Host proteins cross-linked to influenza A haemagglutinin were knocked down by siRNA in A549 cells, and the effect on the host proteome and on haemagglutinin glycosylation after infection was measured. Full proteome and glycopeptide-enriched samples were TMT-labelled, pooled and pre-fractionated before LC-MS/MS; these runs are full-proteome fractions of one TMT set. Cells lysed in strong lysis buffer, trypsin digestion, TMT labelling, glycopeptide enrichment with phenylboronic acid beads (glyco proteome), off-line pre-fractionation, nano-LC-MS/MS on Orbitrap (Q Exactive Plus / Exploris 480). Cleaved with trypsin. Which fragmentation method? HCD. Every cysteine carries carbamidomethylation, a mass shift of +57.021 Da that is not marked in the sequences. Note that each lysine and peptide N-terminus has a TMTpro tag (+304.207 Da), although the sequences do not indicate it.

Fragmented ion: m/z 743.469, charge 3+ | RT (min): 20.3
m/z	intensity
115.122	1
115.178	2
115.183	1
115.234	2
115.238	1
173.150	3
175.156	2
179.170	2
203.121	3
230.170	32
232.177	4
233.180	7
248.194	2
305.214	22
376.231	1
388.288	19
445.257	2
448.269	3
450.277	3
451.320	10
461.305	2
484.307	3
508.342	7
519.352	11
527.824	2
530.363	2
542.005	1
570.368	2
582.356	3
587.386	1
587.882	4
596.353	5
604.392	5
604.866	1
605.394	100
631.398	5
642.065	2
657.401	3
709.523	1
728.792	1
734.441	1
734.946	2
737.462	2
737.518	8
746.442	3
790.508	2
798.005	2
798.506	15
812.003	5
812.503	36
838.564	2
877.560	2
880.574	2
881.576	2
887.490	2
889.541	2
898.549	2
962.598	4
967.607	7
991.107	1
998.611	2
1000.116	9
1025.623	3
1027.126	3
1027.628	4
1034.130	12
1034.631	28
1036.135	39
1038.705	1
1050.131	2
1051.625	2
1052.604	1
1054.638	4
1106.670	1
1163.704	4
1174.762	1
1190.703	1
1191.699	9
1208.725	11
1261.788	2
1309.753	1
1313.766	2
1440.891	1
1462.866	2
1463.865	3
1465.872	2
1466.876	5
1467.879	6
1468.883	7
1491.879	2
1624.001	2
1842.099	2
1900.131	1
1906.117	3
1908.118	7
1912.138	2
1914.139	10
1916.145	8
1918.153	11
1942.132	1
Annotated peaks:
451.320 y1 +K
508.342 y2 +G
605.394 y3 +P
519.352 y4²⁺ +K
1174.762 y5 +H
587.882 y5²⁺
1261.788 y6 +S
631.398 y6²⁺
1491.879 y8 +TE
746.442 y8²⁺
737.518 b1 +K
838.564 b2 +T
967.607 b3 +E
484.307 b3²⁺
1054.638 b4 +S
527.824 b4²⁺
1191.699 b5 +H
596.353 b5²⁺
1624.001 b6 +K
812.503 b6²⁺
889.541 b8²⁺ +PG
587.386 y3-H2O
709.523 a1
1163.704 a5
737.462 prec-H2O³⁺
657.401 int(SHK)
305.214 cleaved tag
Candidate: KTESHKPGK
Assignment confidence: 99%
Formula: C75[13C]28H174N18[15N]8O26
Calculated monoisotopic mass: 2227.3795 Da
Matched intensity: 43%
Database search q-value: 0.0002
Protein: Histone H2A type 2-B (H2AC21, Q8IUE6)
Protein positions: 120-128
Measured neutral mass: 2227.385 Da
Stretches of unproven order: none